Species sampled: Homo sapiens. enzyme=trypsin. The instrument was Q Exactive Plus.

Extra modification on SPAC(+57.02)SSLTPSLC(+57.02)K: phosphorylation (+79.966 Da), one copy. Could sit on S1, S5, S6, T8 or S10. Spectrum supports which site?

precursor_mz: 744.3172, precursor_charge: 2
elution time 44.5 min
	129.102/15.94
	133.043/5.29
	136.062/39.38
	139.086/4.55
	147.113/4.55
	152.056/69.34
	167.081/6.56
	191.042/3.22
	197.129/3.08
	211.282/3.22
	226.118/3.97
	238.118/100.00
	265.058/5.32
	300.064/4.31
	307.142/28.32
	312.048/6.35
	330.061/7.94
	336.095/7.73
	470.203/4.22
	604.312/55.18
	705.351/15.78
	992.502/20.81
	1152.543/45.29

It is on S1, making the peptide S(+79.97)PAC(+57.02)SSLTPSLC(+57.02)K. Compatible with b3 at 336.095, y9 at 992.502 and y10 at 1152.543: S1. Not compatible: S5. Fits S1, not S6: b3 at 336.095, y9 at 992.502 and y10 at 1152.543. S1 fits y6 at 705.351, y9 at 992.502 and y10 at 1152.543; the alternative, T8, fails to.

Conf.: 99%
Annotation: 147.113 is y1, 307.142 is y2, 604.312 is y5, 705.351 is y6, 992.502 is y9, 1152.543 is y10, 265.058 is b2, 336.095 is b3, 129.102 is y1-H2O, 167.081 is b2-H3PO4, 238.118 is b3-H3PO4, 133.043 is imm. C(cam)